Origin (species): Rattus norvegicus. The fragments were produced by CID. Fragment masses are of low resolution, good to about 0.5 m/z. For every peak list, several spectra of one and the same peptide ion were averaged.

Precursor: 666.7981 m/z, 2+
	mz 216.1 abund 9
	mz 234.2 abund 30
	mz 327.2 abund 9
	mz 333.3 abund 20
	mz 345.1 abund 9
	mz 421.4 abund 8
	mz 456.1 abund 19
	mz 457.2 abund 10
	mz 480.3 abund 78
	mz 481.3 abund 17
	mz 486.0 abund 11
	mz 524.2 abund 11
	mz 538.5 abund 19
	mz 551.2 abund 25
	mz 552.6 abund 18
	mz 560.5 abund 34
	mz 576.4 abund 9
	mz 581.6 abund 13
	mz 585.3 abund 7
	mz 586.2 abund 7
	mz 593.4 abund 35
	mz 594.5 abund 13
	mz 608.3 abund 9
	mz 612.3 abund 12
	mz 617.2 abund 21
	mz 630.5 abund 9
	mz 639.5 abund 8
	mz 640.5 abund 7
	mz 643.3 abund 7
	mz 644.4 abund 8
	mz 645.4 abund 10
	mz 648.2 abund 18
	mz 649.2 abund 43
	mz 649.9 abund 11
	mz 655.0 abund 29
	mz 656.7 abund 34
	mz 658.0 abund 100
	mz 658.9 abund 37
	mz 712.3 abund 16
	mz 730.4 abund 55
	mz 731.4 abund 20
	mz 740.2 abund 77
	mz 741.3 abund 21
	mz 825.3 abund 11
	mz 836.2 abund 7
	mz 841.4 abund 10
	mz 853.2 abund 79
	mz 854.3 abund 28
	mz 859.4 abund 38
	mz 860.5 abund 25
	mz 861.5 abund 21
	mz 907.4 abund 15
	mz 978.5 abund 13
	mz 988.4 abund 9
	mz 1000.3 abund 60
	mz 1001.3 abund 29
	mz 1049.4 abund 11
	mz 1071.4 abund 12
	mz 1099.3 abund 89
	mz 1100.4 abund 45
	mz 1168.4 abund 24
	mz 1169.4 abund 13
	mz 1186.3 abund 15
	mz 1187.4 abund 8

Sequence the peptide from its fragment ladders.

The precursor ion at m/z 666.7981 carries charge 2+, so its neutral mass is 1331.582 Da.

y ladder, read from the C-terminal end, beginning with water plus a proton (19.018):
y2 234.2: +215.2 = a gap (could be K/Q + S, or N + T, in either order)
y3 333.3: +99.1 = V
y4 480.3: +147.0 = F
y5 593.4: +113.1 = L/I
y6 730.4: +137.0 = H
y7 859.4: +129.0 = E
y8 988.4: +129.0 = E
Interval from the last y ion to the full peptide (MH+): 344.2 = a gap, not read here

b ions, from the N-terminus, starting at a proton (1.007):
b ion 345.1: +344.1 = a gap, not read here
b ion 740.2: +395.1 = a gap, not read here
b ion 853.2: +113.0 = L/I
b ion 1000.3: +147.1 = F
b ion 1099.3: +99.0 = V
b ion 1186.3: +87.0 = S
How far from the last b ion to MH+ minus water? 128.3 = K/Q

Together the steps give [344.1]EEHLFVS(K/Q), with each open stretch written as its mass. L = Leu or Ile.

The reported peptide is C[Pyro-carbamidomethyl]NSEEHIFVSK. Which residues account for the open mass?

344.1: C[Pyro-carbamidomethyl]NS, 344.079 by calculation
Its calculated mass is 1331.582 Da, and the precursor gives 1331.582.

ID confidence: firm
Assignments:
216.1 → y2-H2O
234.2 → y2
327.2 → b3-H2O
333.3 → y3
345.1 → b3
456.1 → b4-H2O
480.3 → y4
481.3 → y4 iso1
538.5 → y9²⁺
576.4 → y5-NH3
593.4 → y5
594.5 → y5 iso1
658.0 → prec-H2O²⁺
712.3 → y6-H2O or a6
730.4 → y6
731.4 → y6 iso1
740.2 → b6
741.3 → b6 iso1
836.2 → b7-NH3
841.4 → y7-H2O
853.2 → b7
854.3 → b7 iso1
859.4 → y7
860.5 → y7 iso1
988.4 → y8
1000.3 → b8
1001.3 → b8 iso1
1099.3 → b9
1100.4 → b9 iso1
1168.4 → b10-H2O
1186.3 → b10
1187.4 → b10 iso1